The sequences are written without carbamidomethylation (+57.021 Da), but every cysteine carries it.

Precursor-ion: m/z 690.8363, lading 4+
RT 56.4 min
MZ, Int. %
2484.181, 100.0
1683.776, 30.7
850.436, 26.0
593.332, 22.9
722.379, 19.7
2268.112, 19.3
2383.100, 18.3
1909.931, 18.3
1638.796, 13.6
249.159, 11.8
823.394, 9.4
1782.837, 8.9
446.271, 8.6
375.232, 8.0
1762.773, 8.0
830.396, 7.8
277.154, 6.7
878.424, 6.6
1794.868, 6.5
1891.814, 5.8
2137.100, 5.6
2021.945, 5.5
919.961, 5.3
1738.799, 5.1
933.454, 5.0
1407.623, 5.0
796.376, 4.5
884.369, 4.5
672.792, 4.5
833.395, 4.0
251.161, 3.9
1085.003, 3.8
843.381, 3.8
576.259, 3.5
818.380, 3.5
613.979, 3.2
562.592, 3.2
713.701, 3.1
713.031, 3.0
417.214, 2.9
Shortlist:
* YITDMGGIAVTPSIPEVQQEFASLR with a calcium ion in place of two protons (+37.947 Da) (unlocalised) (0.90)
Precursor neutral mass: 2759.316 Da
Identified fragments:
m/z 375.232: y3
m/z 446.271: y4
m/z 593.332: y5
m/z 722.379: y6
m/z 850.436: y7
m/z 1638.796: y14
m/z 919.961: y16(2+)
m/z 1909.931: y17
m/z 2137.100: y20
m/z 2268.112: y21
m/z 2383.100: y22
m/z 2484.181: y23
m/z 277.154: b2
m/z 1683.776: b16
m/z 1782.837: b17
m/z 417.214: y7-NH3(2+)
m/z 833.395: b8-H2O
m/z 2021.945: b19-NH3
m/z 249.159: a2

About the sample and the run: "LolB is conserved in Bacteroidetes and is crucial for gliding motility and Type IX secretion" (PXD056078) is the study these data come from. Sampled organism(s): Flavobacterium johnsoniae. The peptides come from proteins digested with trypsin. Analysis was carried out on timsTOF Pro.